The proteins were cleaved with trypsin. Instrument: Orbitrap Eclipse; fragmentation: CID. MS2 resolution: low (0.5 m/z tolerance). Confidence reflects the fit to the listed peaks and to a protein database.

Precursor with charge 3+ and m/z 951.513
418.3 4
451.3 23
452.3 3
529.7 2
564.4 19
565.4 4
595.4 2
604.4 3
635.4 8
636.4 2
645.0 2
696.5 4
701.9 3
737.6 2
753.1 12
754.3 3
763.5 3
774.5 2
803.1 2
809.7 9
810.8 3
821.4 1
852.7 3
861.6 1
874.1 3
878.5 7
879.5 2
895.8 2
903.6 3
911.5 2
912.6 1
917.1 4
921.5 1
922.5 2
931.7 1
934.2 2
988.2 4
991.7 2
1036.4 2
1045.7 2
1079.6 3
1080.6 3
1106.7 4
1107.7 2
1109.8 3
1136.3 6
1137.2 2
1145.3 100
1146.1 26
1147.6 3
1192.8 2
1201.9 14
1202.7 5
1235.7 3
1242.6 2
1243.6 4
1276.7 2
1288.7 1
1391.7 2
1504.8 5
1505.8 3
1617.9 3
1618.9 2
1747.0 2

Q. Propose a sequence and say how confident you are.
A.
  (tmtpro)-LSVGLEDEEDLLEDLDQALK(tmtpro)	secure

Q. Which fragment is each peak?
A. 1145.3 is b18²⁺, 451.3 is y1, 564.4 is y2, 1201.9 is b19²⁺, 753.1 is b11²⁺, 809.7 is b12²⁺, 635.4 is y3, 878.5 is y5, 1504.8 is b11, 418.3 is b1, 565.4 is y2+i, 1106.7 is y7, 988.2 is b15²⁺, 696.5 is b10²⁺, 763.5 is y4, 1109.8 is b17²⁺, 1147.6 is b8, 1617.9 is b12, 903.6 is b6, 452.3 is y1+i, 1505.8 is b11+i, 874.1 is b13²⁺, 604.4 is b3, 1235.7 is y8, 1276.7 is b9, 922.5 is b14-H2O²⁺, 1107.7 is y7+i, 636.4 is y3+i, 1618.9 is b12+i, 1045.7 is b16²⁺, 774.5 is b5, 879.5 is y5+i, 1391.7 is b10, 1747.0 is b13

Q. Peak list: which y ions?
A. y1, y2, y3, y4, y5, y7 and y8.

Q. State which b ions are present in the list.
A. b1, b3, b5, b6, b8, b9, b10, b11, b12, b13, b15, b16, b17, b18 and b19.